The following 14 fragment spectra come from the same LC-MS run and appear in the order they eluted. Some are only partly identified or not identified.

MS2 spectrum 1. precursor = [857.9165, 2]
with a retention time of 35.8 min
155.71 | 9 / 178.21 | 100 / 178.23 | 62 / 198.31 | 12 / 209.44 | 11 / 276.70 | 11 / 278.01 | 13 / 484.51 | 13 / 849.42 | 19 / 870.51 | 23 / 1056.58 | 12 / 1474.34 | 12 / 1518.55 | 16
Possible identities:
  EAAEEEGEPEVKK(+114.04)R | very weak, 30%
  EAAEEEGEPEVK(+114.04)KR | very weak, 30%
  something else | weak, 40%
These differ only in where the modification sits.
Observed mass: 1713.818 Da
Identified fragments (first sequence): 849.42 = precursor-NH3++, 870.51 = y6+, 1056.58 = y8+

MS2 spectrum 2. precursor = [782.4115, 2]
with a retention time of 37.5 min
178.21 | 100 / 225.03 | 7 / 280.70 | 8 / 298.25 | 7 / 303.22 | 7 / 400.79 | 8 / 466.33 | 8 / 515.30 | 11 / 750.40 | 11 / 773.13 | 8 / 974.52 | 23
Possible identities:
  M(+15.99)SLK(+114.04)GTTVTPDKR | strong, 90%
Elemental formula: C64H114N20O23S
Cleavages seen: 3 of 12
Observed mass: 1562.808 Da
Identified fragments: 303.22 = y2+, 515.30 = y4+, 974.52 = y9+

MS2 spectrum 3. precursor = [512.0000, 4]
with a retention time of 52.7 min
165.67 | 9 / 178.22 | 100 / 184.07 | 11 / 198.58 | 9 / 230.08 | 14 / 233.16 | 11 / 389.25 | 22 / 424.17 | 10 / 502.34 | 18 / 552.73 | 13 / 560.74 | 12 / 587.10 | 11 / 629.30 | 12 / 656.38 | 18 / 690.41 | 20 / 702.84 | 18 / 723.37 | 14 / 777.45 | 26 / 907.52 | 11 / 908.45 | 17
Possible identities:
  NDGSAERPYFMSSTLK(+114.04)K | strong, 85%
  something else | very weak, 15%
Elemental formula: C87H137N25O30S
Cleavages seen: 5 of 16
Observed mass: 2043.971 Da
Identified fragments: 230.08 = b2+, 389.25 = y2+, 502.34 = y3+, 560.74 = b10-NH3++, 690.41 = y5+, 777.45 = y6+, 908.45 = y15++

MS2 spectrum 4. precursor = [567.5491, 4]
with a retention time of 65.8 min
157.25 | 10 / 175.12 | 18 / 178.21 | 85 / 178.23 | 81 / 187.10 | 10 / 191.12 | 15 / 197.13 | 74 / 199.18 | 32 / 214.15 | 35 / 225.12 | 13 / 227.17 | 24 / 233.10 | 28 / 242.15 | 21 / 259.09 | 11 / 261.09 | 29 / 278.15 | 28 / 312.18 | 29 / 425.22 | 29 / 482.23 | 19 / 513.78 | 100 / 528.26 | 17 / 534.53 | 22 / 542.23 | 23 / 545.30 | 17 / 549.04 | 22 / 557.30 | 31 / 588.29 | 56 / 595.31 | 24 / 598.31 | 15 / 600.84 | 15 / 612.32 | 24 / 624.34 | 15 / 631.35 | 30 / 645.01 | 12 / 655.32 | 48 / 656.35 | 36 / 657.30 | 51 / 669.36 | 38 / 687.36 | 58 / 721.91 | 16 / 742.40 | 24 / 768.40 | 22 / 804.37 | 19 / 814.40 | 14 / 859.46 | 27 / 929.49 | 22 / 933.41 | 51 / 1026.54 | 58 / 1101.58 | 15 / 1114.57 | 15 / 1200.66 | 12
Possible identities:
  QIEELKGQEVSPK(+114.04)VYFMK | very strong, 99%
Elemental formula: C102H163N25O31S
Cleavages seen: 9 of 17
Observed mass: 2266.167 Da
Identified fragments: 214.15 = a2+, 225.12 = b2-NH3+, 242.15 = b2+, 278.15 = y2+, 425.22 = y3+, 482.23 = b4-H2O+, 513.78 = y7++, 528.26 = b9++, 557.30 = y8++, 588.29 = y4+, 595.31 = b5-H2O+, 598.31 = y9-NH3++, 612.32 = b11-H2O++, 687.36 = y5+, 929.49 = y6+, 1026.54 = y7+

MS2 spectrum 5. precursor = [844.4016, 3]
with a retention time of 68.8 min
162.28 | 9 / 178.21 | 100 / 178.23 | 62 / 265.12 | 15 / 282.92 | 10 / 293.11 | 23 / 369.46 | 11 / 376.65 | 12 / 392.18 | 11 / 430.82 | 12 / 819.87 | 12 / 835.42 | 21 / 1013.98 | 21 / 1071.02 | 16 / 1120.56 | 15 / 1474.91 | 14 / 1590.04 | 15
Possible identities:
  YEVLLC(+57.02)VQDHDDPAIDVC(+57.02)K(+114.04)K | weak, 55%
  something else | weak, 45%
Observed mass: 2530.183 Da
Identified fragments: 265.12 = a2+, 293.11 = b2+, 392.18 = b3+, 819.87 = b14-NH3++, 1013.98 = y16++

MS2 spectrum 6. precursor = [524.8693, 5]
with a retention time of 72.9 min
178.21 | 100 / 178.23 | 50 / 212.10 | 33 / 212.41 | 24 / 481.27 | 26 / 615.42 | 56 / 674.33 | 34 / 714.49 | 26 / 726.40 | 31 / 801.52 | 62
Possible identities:
  SSSVAC(+57.02)SAALDC(+57.02)DPIWVSVLLK(+114.04)K | weak, 50%
  SSSVAC(+57.02)SAALDC(+57.02)DPIWVSVLLKK(+114.04) | very weak, 10%
  something else | weak, 40%
These differ only in where the modification sits.
Observed mass: 2619.310 Da
Identified fragments (first sequence): 615.42 = y4+, 714.49 = y5+, 801.52 = y6+

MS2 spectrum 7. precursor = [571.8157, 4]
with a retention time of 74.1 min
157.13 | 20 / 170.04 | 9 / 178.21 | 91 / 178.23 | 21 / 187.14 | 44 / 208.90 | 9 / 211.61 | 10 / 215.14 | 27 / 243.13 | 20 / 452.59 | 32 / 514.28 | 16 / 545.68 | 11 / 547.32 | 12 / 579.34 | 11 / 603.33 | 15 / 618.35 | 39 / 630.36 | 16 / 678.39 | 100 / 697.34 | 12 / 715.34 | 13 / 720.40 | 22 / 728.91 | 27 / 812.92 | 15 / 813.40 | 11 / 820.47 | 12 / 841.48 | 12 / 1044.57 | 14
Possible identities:
  TILEEEITPTIQK(+114.04)LKEER | weak, 45%
  TILEEEITPTIQKLK(+114.04)EER | weak, 45%
These differ only in where the modification sits.
Observed mass: 2283.234 Da
Identified fragments (first sequence): 187.14 = a2+, 215.14 = b2+, 243.13 = LE internal, 452.59 = y10+++, 514.28 = y7-NH3++, 579.34 = y8++, 678.39 = y10++, 697.34 = b6-H2O+, 715.34 = b6+, 720.40 = y11-NH3++, 728.91 = y11++, 1044.57 = y7+

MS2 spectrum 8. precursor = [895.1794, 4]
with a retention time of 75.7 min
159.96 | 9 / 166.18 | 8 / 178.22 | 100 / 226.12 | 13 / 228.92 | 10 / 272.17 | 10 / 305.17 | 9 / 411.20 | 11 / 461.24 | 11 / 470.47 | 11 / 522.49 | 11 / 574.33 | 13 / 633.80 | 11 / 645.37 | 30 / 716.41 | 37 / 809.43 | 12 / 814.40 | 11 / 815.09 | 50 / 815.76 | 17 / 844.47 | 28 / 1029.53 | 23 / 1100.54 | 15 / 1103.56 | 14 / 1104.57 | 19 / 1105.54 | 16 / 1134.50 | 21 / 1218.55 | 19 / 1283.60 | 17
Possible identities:
  KIYC(+57.02)VAC(+57.02)QELDSDVDK(+114.04)DNPALNAQAALSQAR | weak, 50%
  K(+114.04)IYC(+57.02)VAC(+57.02)QELDSDVDKDNPALNAQAALSQAR | weak, 40%
These differ only in where the modification sits.
Observed mass: 3576.688 Da
Identified fragments (first sequence): 461.24 = y4+, 574.33 = y5+, 645.37 = y6+, 716.41 = y7+, 844.47 = y8+, 1029.53 = y10+, 1134.50 = b18++, 1218.55 = b20++

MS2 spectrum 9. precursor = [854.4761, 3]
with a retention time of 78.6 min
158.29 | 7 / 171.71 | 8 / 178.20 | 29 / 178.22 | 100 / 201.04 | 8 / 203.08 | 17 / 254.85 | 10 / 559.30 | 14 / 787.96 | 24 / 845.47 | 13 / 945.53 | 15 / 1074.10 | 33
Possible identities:
  MALVSGISLDPEAAIGVTK(+114.04)RPPPK | moderate, 70%
  MALVSGISLDPEAAIGVTKRPPPK(+114.04) | very weak, 20%
These differ only in where the modification sits.
Observed mass: 2560.406 Da
Identified fragments (first sequence): 203.08 = b2+, 559.30 = b6+, 787.96 = y14++, 845.47 = y15++, 945.53 = y17++, 1074.10 = y20++

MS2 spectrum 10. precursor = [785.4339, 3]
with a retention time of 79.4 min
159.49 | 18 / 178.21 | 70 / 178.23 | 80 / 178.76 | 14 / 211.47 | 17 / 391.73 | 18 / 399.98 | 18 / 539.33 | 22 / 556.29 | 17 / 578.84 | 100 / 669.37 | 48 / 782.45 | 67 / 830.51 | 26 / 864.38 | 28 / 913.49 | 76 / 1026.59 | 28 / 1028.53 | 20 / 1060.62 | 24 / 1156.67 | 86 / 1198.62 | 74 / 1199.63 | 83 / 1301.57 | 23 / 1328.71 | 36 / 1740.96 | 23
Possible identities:
  RGDINLLMLGDPGTAK(+114.04)SQLLK | strong, 85%
  something else | very weak, 15%
Elemental formula: C101H176N30O32S
Cleavages seen: 7 of 20
Observed mass: 2353.280 Da
Identified fragments: 391.73 = b7++, 556.29 = b5+, 578.84 = y10++, 669.37 = b6+, 782.45 = b7+, 830.51 = y6+, 913.49 = b8+, 1026.59 = b9+, 1156.67 = y10+, 1198.62 = b11+, 1199.63 = b11+ 13C, 1328.71 = y12+

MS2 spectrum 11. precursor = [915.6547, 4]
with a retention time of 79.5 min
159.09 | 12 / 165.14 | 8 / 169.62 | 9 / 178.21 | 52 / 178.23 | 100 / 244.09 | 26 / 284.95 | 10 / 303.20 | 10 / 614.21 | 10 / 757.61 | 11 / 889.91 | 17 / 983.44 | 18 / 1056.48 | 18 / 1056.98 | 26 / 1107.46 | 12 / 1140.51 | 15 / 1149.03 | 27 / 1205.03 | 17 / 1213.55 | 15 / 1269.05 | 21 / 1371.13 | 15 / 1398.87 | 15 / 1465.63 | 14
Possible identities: no confident match
Observed mass: 3658.590 Da

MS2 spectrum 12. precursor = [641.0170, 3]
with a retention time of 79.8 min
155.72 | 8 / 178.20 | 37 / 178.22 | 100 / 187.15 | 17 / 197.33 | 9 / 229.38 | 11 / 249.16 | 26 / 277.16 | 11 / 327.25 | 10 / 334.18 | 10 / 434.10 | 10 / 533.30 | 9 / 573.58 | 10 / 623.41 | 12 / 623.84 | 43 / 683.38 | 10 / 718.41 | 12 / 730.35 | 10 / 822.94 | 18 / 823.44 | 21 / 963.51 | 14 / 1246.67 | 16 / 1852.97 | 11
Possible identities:
  LYGLLDPSVFHVK(+114.04)YR | strong, 90%
Elemental formula: C91H137N23O23
Cleavages seen: 4 of 14
Observed mass: 1920.029 Da
Identified fragments: 249.16 = a2+, 277.16 = b2+, 334.18 = b3+, 623.84 = y9++, 822.94 = y13++, 823.44 = y13++ 13C, 963.51 = y6+, 1246.67 = y9+

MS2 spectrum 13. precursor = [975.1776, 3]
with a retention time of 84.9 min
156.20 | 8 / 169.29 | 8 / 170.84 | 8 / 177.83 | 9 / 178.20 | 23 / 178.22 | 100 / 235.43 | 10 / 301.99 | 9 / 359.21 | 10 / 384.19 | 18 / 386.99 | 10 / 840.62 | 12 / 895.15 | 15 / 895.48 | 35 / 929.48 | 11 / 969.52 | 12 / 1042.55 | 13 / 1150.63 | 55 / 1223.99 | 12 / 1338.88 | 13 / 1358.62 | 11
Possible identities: none found
Observed mass: 2922.511 Da

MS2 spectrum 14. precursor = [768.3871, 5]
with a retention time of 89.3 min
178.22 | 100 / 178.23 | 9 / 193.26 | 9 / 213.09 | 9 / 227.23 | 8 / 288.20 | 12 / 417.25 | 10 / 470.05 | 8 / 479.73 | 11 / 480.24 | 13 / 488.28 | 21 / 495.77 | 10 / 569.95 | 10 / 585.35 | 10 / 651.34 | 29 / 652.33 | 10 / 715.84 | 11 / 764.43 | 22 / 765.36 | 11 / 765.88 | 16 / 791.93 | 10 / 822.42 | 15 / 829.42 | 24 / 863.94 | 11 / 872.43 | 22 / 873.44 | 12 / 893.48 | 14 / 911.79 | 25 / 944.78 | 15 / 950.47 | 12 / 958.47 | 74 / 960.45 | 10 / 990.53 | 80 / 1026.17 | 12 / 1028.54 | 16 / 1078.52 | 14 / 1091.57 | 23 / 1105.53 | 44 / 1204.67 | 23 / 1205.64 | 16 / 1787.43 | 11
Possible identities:
  LRFPAEDEFPDLSAHNNHMAK(+114.04)VLTPELYAELR | strong, 90%
Elemental formula: C171H261N47O52S
Cleavages seen: 14 of 31
Observed mass: 3836.899 Da
Identified fragments: 213.09 = PD internal, 288.20 = y2+, 417.25 = y3+, 479.73 = b8++, 480.24 = b8++ 13C, 488.28 = y4+, 495.77 = y8++, 585.35 = b5+, 651.34 = y5+, 715.84 = b12++, 764.43 = y6+, 829.42 = b7+, 893.48 = y7+, 911.79 = y23+++, 958.47 = b8+, 990.53 = y8+, 1091.57 = y9+, 1105.53 = b9+, 1204.67 = y10+

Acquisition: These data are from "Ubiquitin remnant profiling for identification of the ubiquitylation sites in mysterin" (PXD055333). Sample source (organism): Homo sapiens. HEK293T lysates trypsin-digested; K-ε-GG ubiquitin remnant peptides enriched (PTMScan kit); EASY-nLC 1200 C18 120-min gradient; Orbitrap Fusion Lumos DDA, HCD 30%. Experimental condition: strain: HEK293T; material: cells; extract: K-ε-GG ubiquitin remnant peptide enrichment. Proteolysis: trypsin. Fragmentation was carried out by HCD, with Orbitrap Fusion Lumos as the instrument.